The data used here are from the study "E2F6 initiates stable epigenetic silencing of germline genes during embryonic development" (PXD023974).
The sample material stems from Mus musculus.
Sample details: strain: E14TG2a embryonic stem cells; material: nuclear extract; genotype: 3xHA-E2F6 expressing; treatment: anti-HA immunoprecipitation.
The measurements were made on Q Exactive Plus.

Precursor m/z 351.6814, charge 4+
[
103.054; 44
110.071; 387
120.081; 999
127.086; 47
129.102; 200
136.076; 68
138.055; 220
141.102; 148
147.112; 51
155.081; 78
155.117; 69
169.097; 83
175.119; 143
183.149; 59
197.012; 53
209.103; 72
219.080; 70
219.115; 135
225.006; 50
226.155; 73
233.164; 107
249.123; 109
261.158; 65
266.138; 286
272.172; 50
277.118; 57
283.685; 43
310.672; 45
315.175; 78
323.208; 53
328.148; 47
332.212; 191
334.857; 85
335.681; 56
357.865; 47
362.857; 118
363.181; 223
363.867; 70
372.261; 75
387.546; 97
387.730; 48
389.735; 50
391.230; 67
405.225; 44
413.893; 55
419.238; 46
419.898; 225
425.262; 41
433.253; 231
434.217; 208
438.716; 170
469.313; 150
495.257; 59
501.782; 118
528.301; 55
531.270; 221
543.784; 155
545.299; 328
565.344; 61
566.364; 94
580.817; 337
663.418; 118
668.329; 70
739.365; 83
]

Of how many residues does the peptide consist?
The peptide is 13 residues long.

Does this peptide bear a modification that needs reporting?
Yes. Modification(s): oxidation on M2.

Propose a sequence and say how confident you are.
AM[Oxidation]VPLHAHPAGMR
Certainty: firm

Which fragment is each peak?
110.071 Imm-H
266.138 y5^2+
363.181 y3
531.270 y5
434.217 y4
438.716 y8^2+
543.784 y10^2+
175.119 y1
362.857 y10^3+
739.365 y7
155.081 b2-CH4SO
668.329 y6
219.080 b2
495.257 y9^2+
335.681 p-CH4SO^4+
419.238 PLHA internal

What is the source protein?
Polymerase delta-interacting protein 3 (Poldip3, Q8BG81), residues 156 to 168.

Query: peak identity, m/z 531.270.
m/z 531.270 corresponds to y5, i.e. the last 5 residues (PAGMR), charge 1+.

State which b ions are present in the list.
b2.